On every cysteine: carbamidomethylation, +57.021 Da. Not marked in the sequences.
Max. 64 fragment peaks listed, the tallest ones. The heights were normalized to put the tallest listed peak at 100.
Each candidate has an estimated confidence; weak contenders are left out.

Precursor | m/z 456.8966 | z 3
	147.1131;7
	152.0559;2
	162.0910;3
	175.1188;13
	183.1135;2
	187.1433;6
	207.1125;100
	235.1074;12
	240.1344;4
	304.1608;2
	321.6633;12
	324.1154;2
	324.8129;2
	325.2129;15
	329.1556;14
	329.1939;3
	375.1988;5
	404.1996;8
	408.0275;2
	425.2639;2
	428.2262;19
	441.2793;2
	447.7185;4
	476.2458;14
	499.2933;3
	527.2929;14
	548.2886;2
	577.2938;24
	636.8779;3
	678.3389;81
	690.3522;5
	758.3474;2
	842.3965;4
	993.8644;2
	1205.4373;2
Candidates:
1. RGDVVYMQAMAK, probability 0.99
Modified residues: none | Elemental formula: C58H97N17O17S2 | Theoretical neutral mass: 1367.6690 Da | Mass error: -0.7 ppm | Cleavages seen: 6 of 11 | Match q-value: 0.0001 | Protein match: CRAL-TRIO domain-containing protein (cgr-1, Q22824) | Order not shown by the fragments: R1-D3, Q8-A11
Peaks accounted for: 147.1131 -> y(1), 329.1556 -> b(3), 428.2262 -> b(4), 527.2929 -> b(5), 548.2886 -> y(5), 690.3522 -> b(6), 842.3965 -> y(7)

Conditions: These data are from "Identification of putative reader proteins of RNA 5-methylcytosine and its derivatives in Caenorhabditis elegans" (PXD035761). The sample material stems from Caenorhabditis elegans. Experimental condition: material: whole worm lysate, RNA bait pulldown; time: gravid adult; medium: NGM plates with E. coli HB101. Peptides were generated by digestion with trypsin. Measurements were performed with Q Exactive as the instrument. Fragment m/z values are singly charged equivalents where a charge could be assigned, and as recorded otherwise.